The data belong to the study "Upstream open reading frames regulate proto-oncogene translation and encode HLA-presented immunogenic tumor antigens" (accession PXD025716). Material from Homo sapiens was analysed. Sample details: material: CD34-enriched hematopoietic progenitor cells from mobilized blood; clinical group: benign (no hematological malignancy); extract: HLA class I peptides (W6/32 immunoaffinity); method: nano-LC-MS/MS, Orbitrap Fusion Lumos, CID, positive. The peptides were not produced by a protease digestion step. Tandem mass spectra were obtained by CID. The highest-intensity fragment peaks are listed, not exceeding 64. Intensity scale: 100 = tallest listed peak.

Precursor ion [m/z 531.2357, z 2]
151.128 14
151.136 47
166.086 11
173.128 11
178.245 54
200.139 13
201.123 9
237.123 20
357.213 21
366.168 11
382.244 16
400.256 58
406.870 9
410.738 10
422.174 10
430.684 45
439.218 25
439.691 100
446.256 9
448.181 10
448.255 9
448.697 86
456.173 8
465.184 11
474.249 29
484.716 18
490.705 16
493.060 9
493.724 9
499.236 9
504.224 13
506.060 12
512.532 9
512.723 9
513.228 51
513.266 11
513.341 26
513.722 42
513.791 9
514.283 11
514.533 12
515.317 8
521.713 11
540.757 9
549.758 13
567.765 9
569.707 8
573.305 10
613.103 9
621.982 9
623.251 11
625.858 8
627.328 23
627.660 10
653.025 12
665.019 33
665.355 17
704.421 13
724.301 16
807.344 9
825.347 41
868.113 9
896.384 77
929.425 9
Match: DHNQQTTAF (prob. 99%)
Modifications: none
Theoretical neutral mass: 1060.4574 Da
Error: -0.5 ppm
Matched intensity: 31%
Bonds covered: 4 of 8
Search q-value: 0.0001
Order not shown by the fragments: D1-Q5
What each peak is:
y1: 166.086
y2: 237.123
y4: 439.218
b5: 623.251
b6: 724.301
b7: 825.347
b8: 896.384
b8²⁺: 448.697
b7-H2O: 807.344
b8-H2O²⁺: 439.691